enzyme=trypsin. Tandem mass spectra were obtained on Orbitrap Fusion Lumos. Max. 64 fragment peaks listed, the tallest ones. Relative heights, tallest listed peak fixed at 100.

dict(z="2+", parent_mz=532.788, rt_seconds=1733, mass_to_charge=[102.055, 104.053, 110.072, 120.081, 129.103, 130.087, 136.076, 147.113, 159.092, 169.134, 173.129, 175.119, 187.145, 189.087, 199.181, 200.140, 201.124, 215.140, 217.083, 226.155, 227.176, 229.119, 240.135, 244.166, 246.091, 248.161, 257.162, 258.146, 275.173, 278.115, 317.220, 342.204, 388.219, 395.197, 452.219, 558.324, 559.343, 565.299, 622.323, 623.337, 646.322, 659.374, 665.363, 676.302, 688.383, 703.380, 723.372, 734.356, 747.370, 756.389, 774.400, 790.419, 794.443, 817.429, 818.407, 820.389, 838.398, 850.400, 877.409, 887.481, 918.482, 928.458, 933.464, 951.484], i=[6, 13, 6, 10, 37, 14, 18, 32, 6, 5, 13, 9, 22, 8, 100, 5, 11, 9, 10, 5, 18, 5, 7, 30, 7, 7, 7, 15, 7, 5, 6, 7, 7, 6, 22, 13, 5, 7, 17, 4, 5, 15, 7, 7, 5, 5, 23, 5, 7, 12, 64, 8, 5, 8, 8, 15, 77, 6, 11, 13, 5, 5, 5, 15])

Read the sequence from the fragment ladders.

Neutral mass 1063.561 Da (precursor m/z 532.788, 2+).

y series, reading in from the C-terminus, initial value water plus a proton (19.018):
y1 147.113: +128.095 = K
y2 248.161: +101.048 = T
y3 395.197: +147.036 = M(+15.99)
y4 452.219: +57.022 = G
y5 565.299: +113.080 = L/I
y6 622.323: +57.024 = G
y7 723.372: +101.049 = T
y8 838.398: +115.026 = D
y9 951.484: +113.086 = L/I
Last y ion to MH+: 113.08 = L/I

Take a proton (1.007) as the start and read the b series from the N-terminus:
b2 227.176: +226.169 = tentatively L/I + L/I
b3 342.204: +115.028 = D

So the match is ILDTGIGM[Oxidation]TK, and its mass works out to 1063.558 Da. These steps cannot tell L from I.

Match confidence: 0.99
Annotation: 147.113 (y1) | 248.161 (y2) | 395.197 (y3) | 452.219 (y4) | 565.299 (y5) | 622.323 (y6) | 723.372 (y7) | 838.398 (y8) | 951.484 (y9) | 227.176 (b2) | 342.204 (b3) | 129.103 (y1-H2O) | 130.087 (y1-NH3) | 388.219 (y4-CH4SO) | 558.324 (y6-CH4SO) | 659.374 (y7-CH4SO) | 774.400 (y8-CH4SO) | 820.389 (y8-H2O) | 887.481 (y9-CH4SO) | 199.181 (a2) | 189.087 (DT-CO internal) | 201.124 (LD-CO internal) | 217.083 (DT internal) | 229.119 (LD internal) | 104.053 (imm. M)